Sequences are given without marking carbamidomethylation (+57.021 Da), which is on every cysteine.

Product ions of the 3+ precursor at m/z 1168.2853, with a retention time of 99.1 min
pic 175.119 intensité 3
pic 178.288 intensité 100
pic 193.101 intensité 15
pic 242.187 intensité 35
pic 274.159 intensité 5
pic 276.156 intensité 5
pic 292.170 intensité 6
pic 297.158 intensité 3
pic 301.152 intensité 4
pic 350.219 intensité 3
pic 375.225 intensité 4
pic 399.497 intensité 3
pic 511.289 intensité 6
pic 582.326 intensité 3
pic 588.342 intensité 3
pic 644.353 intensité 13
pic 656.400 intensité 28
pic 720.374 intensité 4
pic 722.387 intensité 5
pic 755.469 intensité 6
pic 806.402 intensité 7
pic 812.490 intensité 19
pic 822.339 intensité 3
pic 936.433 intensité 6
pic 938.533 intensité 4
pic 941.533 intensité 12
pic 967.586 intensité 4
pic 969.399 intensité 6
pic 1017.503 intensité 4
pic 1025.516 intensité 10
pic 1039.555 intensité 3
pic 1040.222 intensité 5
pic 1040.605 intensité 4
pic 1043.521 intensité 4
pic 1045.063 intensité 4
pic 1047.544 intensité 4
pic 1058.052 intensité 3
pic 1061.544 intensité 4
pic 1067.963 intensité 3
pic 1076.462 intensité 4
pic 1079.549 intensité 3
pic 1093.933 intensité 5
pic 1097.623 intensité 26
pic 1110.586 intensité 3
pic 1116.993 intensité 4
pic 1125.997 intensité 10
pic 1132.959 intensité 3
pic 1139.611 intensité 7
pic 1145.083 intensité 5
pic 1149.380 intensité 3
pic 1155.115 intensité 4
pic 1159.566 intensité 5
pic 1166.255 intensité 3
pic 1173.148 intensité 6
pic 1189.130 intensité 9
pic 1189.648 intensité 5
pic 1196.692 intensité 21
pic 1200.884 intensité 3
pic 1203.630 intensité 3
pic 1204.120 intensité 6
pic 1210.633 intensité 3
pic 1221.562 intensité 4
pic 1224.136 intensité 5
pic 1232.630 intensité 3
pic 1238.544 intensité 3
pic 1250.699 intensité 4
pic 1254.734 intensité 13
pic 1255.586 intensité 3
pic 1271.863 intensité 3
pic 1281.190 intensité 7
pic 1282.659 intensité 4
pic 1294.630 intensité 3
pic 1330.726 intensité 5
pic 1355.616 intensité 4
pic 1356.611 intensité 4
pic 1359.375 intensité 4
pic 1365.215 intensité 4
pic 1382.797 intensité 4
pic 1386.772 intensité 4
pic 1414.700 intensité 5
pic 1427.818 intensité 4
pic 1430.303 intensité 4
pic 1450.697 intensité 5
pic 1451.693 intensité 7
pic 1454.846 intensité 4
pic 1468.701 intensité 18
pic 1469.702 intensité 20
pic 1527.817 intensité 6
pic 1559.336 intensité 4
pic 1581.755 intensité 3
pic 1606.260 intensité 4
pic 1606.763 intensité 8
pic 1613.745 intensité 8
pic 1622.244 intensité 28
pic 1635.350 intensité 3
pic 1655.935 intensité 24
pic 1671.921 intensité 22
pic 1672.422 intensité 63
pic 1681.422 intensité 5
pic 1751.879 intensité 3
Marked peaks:
y2	276.156
y3	375.225
y6	656.400
y7	755.469
y8	812.490
y9	941.533
y10	1040.605
y11	1097.623
y12	1196.692
y14	1382.797
b5	588.342
b8	936.433
b12	1355.616
b13	1468.701
b13-H2O	1450.697
int(ATQ)	301.152
int(PLATQ)	511.289
int(PLATQA)	582.326
b12 isotope	1356.611
b13-H2O isotope	1451.693
b13 isotope	1469.702
Candidate peptides:
* VLDLFCGMGNFTLPLATQAASVVGVEGVPALVEK (prob. 0.90)
Monoisotopic mass: 3501.8251 Da
Share of listed intensity explained: 25%
Backbone bonds with an ion: 14 of 33
Protein match: 23S rRNA (uracil(1939)-C(5))-methyltransferase RlmD (rlmD, Q8XED8)
Position in protein: 290-323
Organism: Escherichia coli
Neutral mass: 3501.834 Da
Order not shown by the fragments: V1-F5, C6-M8, G9-T12, P14-A20, S21-V22, P29-L31, E33-K34

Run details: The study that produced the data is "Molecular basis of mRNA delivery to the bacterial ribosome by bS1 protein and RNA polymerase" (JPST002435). Sampled organism(s): Escherichia coli. Recorded for this sample: fraction: peptide SEC fraction 5. The peptides come from proteins digested with trypsin. Fragmentation by HCD; spectra measured on Orbitrap Fusion Lumos.